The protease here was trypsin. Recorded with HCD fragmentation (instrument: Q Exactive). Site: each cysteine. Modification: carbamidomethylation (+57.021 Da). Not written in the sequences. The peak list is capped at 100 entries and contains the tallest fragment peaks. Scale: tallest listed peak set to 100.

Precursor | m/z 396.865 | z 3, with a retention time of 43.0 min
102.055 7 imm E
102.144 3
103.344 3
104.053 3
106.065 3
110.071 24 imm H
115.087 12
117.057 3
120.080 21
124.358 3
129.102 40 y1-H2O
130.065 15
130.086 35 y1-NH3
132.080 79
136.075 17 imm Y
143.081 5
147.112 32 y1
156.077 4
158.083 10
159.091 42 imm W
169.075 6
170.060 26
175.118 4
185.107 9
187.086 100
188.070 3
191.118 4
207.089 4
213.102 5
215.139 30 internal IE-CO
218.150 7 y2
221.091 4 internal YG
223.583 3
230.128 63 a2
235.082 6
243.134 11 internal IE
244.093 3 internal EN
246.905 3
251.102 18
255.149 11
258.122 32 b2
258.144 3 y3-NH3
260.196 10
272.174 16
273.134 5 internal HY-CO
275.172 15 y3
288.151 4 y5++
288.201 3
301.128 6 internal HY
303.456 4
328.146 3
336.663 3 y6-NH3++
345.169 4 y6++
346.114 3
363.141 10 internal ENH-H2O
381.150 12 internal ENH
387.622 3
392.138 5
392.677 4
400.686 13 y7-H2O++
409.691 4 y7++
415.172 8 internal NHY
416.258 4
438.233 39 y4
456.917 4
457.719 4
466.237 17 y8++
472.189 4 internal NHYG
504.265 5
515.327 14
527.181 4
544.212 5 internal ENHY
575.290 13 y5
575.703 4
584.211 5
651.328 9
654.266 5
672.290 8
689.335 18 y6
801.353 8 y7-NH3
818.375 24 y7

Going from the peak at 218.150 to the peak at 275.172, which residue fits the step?
That is a gap of 57.022, so it matches glycine (G) (residue mass 57.021).

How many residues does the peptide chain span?
Length: 10 residues.

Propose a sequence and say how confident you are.
AWIENHYGAK (confident)

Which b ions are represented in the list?
b2.

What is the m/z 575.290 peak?
m/z 575.290 represents y5, namely the last 5 residues (HYGAK), charge 1+.

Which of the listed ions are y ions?
y1, y2, y3, y4, y5, y6, y7 and y8.